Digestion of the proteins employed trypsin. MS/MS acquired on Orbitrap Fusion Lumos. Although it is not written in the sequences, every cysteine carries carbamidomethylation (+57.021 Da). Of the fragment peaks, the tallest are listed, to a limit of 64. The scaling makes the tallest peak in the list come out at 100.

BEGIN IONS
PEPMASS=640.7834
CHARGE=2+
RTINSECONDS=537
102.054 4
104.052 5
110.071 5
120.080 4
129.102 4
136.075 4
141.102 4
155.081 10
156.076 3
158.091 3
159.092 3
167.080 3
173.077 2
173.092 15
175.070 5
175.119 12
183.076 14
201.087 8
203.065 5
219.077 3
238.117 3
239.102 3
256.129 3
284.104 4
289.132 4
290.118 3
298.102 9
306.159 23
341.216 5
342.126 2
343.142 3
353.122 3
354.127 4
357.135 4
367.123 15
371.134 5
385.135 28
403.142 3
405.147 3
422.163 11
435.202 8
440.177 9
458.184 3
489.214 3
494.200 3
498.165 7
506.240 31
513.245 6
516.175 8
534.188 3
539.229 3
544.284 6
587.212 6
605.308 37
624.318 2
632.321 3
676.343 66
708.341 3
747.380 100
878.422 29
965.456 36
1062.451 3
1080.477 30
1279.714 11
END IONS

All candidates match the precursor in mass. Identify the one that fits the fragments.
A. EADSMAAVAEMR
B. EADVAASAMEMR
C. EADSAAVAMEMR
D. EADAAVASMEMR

The answer is A.

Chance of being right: 0.99
Annotation: a1 102.05 | immonium M 104.05 | y1-17 158.09 | a2 173.09 | DS-28 internal 175.07 | y1 175.12 | b2-18 183.08 | b2 201.09 | DS internal 203.07 | SM internal 219.08 | y2-17 289.13 | SMA internal 290.12 | b3-18 298.10 | y2 306.16 | b4-18 385.14 | b4 403.14 | ADSM internal 405.15 | y3 435.20 | y4-17 489.21 | y4 506.24 | b5-18 516.18 | b5 534.19 | b6-18 587.21 | y5 605.31 | y6 676.34 | y7 747.38 | y8 878.42 | y9 965.46 | y10 1080.48